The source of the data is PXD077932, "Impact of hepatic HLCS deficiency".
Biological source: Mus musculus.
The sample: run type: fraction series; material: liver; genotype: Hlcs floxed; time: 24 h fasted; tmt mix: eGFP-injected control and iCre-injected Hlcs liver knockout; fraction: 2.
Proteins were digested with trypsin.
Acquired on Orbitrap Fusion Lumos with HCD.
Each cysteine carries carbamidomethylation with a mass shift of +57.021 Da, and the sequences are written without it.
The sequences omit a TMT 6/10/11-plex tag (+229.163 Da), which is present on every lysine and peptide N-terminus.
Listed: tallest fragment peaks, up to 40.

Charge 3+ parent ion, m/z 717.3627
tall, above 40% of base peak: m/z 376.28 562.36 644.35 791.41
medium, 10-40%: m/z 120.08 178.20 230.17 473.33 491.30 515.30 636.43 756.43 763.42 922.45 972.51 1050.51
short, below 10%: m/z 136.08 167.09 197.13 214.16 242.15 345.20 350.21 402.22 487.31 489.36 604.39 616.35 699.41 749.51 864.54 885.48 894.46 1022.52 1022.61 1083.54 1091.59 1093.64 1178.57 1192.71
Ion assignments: 376.28 is y1 | 562.36 is y2 | 699.41 is y3 | 350.21 is y3(2+) | 756.43 is y4 | 885.48 is y5 | 972.51 is y6 | 345.20 is b1 | 402.22 is b2 | 515.30 is b3 | 644.35 is b4 | 791.41 is b5 | 922.45 is b6 | 1050.51 is b7 | 1178.57 is b8 | 1083.54 is y7-NH3 | 487.31 is a3 | 616.35 is a4 | 763.42 is a5 | 894.46 is a6 | 1022.52 is a7 | 120.08 is immonium F | 230.17 is intact tag
Candidate sequences:
* DGLEFMQQSEGHWK: 0.99
Error: -0.3 ppm
Bond coverage: 13 of 13
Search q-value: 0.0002
Neutral mass: 2149.066 Da
Residues whose order the peaks leave open: none